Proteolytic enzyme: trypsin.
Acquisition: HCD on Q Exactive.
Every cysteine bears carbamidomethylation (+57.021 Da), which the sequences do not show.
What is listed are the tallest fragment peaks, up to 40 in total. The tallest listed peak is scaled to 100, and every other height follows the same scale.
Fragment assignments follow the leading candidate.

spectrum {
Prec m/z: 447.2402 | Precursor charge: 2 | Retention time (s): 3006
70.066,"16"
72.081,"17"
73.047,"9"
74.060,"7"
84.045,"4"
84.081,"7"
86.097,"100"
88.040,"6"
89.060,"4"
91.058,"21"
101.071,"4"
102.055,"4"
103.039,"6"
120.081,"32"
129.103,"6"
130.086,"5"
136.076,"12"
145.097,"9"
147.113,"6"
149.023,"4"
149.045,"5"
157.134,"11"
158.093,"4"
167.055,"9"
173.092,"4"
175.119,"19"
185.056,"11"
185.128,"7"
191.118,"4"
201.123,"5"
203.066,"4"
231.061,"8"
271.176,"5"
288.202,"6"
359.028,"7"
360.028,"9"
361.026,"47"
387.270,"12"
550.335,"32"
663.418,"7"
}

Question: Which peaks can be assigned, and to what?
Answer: {"y1 +R": 175.119, "y2 +L": 288.202, "y3 +V": 387.270, "y4 +Y": 550.335, "y5 +I": 663.418, "b2 +DD": 231.061, "y1-NH3": 158.093, "y2-NH3": 271.176, "a1": 88.040, "a2": 203.066, "imm. V": 72.081, "imm. L/I": 86.097, "imm. Y": 136.076}

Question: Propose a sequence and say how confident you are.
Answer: {"DDIYVLR": "99%"}

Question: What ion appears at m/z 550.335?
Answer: m/z 550.335 is due to y4, that is, the last 4 residues (YVLR), charge 1+.

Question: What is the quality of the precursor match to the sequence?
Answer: m/z (calc) = 447.2400; error = +0.5 ppm.

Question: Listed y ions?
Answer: y1, y2, y3, y4 and y5.